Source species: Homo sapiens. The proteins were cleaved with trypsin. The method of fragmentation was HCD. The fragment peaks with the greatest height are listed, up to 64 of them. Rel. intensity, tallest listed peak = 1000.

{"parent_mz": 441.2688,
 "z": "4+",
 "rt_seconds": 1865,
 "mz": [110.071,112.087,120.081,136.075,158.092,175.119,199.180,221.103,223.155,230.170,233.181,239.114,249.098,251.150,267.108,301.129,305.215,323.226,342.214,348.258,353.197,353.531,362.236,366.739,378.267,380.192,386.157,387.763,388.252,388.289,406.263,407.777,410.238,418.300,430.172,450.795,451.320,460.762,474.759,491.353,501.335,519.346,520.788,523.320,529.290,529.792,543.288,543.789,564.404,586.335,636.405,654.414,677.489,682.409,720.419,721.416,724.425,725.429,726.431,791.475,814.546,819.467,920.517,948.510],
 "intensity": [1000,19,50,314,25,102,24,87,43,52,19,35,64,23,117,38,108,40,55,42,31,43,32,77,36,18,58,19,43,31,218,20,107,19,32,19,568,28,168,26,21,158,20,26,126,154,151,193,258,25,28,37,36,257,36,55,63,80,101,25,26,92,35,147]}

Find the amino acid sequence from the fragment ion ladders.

Charge 4+ and m/z 441.2688 put the neutral mass of the precursor at 1761.046 Da.

The y-ion series, read from the C-terminus, with a start of 19.018 (water plus a proton):
y1 451.320: +432.302 = K(+304.21)
y2 564.404: +113.084 = L/I
y3 677.489: +113.085 = L/I
y4 814.546: +137.057 = H
Step from the last y ion to MH+: 947.51 = a stretch of undetermined residues

The b series is read from the N-terminus and starts from a proton (1.007):
b1 406.263: +405.256 = T with the terminal +304.21
b2 519.346: +113.083 = L/I
b3 682.409: +163.063 = Y
b4 819.467: +137.058 = H
b5 948.510: +129.043 = E

The peptide [+304.2071]-TLYHEHIIK[+304.2071] is the match, with a theoretical mass of 1761.043 Da. Note that the steps do not separate L from I.

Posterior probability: 0.99
Peak annotations:
m/z 110.071: immonium H
m/z 451.320: y1
m/z 136.075: immonium Y
m/z 564.404: y2
m/z 682.409: b3
m/z 406.263: b1
m/z 543.789: b6^2+ iso1
m/z 474.759: b5^2+
m/z 519.346: b2
m/z 543.288: b6^2+
m/z 948.510: b5
m/z 267.108: internal HE
m/z 305.215: cleaved tag
m/z 410.238: b4^2+
m/z 819.467: b4
m/z 249.098: internal HE-H2O
m/z 223.155: internal HI-CO
m/z 301.129: internal YH
m/z 654.414: a3
m/z 378.267: a1
m/z 677.489: y3
m/z 920.517: a5
m/z 239.114: internal HE-CO
m/z 430.172: internal YHE
m/z 491.353: a2
m/z 814.546: y4
m/z 791.475: a4
m/z 251.150: internal HI
m/z 501.335: b2-H2O
m/z 407.777: y4^2+
m/z 380.192: internal EHI